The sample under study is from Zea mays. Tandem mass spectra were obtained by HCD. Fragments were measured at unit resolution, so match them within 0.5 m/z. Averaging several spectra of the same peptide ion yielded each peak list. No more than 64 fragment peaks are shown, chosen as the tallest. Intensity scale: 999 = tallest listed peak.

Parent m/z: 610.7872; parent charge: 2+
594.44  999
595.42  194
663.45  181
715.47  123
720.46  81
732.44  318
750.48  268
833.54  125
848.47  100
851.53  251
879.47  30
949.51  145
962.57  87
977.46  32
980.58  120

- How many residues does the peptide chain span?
  11 residues in total.

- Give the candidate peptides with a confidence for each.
  AAETSS[Phospho]PPRPK (confidence 95%); else AAETS[Phospho]SPPRPK (confidence 5%)

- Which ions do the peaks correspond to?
  y5 = 594.44 | y5+i = 595.42 | y6-H3PO4 = 663.45 | y7-H3PO4 = 750.48 | y7 = 848.47 | y8-H3PO4 = 851.53 | b9-H3PO4 = 879.47 | y8 = 949.51 | b9 = 977.46 | y9-H3PO4 = 980.58